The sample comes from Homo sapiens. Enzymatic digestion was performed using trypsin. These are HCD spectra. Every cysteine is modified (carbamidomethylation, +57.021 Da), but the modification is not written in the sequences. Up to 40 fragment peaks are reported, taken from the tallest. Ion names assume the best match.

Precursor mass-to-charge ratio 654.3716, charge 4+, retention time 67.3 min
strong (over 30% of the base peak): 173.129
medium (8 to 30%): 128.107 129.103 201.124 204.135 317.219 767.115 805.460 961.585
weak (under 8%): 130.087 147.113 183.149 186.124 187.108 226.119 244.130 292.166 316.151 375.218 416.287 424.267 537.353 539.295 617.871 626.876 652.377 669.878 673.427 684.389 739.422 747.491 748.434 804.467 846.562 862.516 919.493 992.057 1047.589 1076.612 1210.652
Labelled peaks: 147.113 [y1]; 204.135 [y2]; 317.219 [y3]; 416.287 [y4]; 673.427 [y7]; 804.467 [y8]; 919.493 [y9]; 1047.589 [y10]; 1210.652 [y11]; 669.878 [y12++]; 767.115 [y21+++]; 805.460 [y22+++]; 201.124 [b2]; 316.151 [b3]; 129.103 [y1-H2O]; 130.087 [y1-NH3]; 186.124 [y2-H2O]; 187.108 [y2-NH3]; 173.129 [a2]; 244.130 [int(DK)]; 292.166 [int(KY)]; 424.267 [int(GPIR)]
Leading candidate: SIDGPIRLPIVDKYKDMGTVVLGK
Estimated probability: 0.99
Other possibilities: none close
Chemical formula: C118H200N30O34S
Monoisotopic mass: 2613.4564 Da
Mass error: +0.3 ppm
Explained intensity: 77%
Measured neutral mass: 2613.457 Da
Order taken from the database: S1-I2, G4-D12, G18-V20